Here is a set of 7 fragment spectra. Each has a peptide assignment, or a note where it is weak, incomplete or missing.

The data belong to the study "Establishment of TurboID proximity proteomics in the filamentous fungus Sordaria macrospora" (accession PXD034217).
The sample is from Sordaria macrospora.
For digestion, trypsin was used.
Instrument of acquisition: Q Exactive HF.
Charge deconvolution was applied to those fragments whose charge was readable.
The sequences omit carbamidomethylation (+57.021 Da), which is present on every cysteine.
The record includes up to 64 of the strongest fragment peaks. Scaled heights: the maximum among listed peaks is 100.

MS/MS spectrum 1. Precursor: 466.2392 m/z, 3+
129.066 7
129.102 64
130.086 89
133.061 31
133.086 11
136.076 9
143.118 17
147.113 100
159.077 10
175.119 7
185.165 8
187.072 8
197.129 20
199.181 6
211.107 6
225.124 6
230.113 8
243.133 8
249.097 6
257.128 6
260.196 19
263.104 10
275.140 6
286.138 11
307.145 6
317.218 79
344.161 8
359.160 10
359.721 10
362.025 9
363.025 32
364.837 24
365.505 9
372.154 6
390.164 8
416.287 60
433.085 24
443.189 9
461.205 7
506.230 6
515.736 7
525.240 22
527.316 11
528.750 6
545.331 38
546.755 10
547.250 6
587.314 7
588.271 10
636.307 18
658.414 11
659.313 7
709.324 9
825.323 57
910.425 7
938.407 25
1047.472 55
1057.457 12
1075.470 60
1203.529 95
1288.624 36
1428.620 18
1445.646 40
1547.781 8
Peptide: not identified

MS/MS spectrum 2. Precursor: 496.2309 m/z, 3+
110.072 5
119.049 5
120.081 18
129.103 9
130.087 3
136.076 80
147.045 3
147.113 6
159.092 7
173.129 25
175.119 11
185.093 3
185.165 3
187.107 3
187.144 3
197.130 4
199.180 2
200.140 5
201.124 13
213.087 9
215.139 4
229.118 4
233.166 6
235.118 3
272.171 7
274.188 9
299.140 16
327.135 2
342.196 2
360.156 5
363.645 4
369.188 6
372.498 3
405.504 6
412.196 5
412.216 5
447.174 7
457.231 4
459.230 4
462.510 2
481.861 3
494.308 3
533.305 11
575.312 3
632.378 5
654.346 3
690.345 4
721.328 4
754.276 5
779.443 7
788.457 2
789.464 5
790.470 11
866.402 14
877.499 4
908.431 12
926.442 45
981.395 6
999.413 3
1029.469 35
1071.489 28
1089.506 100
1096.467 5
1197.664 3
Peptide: no reliable match

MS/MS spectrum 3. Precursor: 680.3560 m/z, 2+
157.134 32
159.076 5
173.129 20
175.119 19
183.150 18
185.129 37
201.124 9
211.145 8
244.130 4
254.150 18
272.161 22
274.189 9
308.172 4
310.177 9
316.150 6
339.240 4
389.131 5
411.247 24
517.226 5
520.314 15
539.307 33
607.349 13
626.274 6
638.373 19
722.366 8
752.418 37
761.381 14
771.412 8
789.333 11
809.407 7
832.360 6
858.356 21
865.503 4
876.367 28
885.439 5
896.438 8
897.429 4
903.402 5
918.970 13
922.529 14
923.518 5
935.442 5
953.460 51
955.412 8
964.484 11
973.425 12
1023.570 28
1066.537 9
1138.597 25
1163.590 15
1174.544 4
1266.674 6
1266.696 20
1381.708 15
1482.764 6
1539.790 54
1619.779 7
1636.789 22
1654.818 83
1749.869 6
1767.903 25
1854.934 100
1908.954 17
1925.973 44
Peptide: unassigned

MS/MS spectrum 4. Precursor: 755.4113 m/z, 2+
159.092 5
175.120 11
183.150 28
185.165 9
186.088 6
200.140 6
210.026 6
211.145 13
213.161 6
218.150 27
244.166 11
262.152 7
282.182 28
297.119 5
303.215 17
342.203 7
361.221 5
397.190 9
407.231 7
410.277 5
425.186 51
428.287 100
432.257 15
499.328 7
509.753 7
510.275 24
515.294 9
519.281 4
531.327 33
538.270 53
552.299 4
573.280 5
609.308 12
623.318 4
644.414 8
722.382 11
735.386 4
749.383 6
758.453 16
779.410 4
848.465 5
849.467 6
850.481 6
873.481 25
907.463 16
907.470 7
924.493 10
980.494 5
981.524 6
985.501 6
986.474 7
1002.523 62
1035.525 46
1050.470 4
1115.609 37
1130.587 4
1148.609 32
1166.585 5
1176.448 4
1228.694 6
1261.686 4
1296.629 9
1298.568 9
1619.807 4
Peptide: no reliable match

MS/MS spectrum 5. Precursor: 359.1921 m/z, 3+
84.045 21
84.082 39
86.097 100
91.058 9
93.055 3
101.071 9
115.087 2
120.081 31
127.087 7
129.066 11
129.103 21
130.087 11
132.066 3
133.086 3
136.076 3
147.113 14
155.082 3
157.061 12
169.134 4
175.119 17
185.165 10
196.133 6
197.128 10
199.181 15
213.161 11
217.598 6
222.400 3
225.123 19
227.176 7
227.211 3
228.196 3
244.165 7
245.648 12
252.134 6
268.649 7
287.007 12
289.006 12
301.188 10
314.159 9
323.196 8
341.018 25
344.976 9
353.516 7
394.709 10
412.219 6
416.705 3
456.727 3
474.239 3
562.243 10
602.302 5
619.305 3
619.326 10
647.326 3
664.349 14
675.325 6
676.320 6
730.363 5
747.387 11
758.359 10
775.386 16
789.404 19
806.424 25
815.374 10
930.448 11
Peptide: no confident match

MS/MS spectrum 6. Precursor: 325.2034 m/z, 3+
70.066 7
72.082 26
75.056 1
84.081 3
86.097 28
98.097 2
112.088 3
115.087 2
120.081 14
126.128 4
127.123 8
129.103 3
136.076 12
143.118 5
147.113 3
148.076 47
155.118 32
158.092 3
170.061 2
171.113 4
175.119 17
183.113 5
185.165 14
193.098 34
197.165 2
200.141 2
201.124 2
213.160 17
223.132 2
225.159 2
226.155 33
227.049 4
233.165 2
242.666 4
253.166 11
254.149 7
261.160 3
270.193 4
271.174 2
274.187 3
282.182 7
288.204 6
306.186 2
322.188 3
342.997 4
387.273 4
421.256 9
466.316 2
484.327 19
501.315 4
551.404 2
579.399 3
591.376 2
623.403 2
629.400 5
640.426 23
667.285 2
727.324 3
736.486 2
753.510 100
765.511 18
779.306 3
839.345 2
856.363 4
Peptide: AKEKEVLR with an M+1 precursor [long shot, 20%] / TM[+15.9949]KLLPVR [long shot, 10%] / anything else [likely, 70%]
More than one sequence is compatible with the scan.
Fragment matches for the first candidate: {"imm(L/I)": 86.10, "imm(V)": 72.08, "y1": 175.12, "y2": 288.20, "b2-NH3": 183.11, "y3": 387.27, "y2-H2O": 270.19, "imm(R-NH3)": 112.09, "y1-NH3": 158.09, "imm(K-NH3)": 84.08, "b2": 200.14, "y2-NH3": 271.17}

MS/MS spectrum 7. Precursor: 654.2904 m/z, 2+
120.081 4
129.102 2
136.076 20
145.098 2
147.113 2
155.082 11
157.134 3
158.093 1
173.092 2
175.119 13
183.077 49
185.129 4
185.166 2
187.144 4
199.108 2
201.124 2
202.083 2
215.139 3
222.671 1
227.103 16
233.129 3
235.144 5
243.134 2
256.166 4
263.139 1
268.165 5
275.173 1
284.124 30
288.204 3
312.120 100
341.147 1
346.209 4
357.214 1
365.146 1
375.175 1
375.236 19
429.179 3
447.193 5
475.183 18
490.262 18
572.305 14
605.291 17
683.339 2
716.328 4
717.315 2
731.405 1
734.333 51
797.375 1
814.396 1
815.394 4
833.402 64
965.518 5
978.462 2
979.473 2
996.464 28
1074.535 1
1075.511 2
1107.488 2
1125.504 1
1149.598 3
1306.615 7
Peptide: not identified